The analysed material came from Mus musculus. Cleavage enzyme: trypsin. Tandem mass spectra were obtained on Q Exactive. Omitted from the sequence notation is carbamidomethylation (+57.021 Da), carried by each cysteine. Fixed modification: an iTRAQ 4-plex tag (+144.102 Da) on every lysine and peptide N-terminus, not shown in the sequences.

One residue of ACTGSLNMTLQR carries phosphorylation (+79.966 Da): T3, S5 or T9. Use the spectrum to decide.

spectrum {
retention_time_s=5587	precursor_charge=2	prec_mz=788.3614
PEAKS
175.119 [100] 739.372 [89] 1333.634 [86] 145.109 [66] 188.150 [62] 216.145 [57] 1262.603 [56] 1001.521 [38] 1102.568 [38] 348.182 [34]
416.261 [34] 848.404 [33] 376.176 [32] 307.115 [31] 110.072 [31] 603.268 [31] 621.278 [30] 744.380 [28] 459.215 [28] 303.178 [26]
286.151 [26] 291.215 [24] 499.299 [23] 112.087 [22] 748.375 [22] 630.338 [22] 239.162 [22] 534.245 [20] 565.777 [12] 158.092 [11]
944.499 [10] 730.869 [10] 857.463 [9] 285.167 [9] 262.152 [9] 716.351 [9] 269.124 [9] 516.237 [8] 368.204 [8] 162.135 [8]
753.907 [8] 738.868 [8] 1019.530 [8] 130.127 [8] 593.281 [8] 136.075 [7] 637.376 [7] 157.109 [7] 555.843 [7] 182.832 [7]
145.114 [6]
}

Evidence: b5 at 621.278 and b7 at 848.404. Fits T9. Does not fit S5. It is T9, and not T3, that fits b4 at 534.245, b5 at 621.278 and b7 at 848.404. Localized to T9: ACTGSLNMT[Phospho]LQR.

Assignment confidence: almost certain, 99%
Peak labels: y1 175.119 | precursor-H3PO4^2 739.372 | intact tag 145.109 | a1 188.150 | b1 216.145 | y11-H3PO4 1262.603 | y9-H3PO4 1001.521 | y10-H3PO4 1102.568 | a2 348.182 | y3 416.261 | b7 848.404 | b2 376.176 | b5-H2O 603.268 | b5 621.278 | y6-H3PO4 744.380 | b3-H2O 459.215 | y2 303.178 | y2-NH3 286.151 | y4-H3PO4 499.299 | immonium R-NH3 112.087 | y5-H3PO4 630.338 | b4 534.245 | y1-NH3 158.092 | y8-H3PO4 944.499 | y7-H3PO4 857.463 | y2-H2O 285.167 | b6-H2O 716.351 | b4-H2O 516.237 | a5 593.281 | y1-H2O 157.109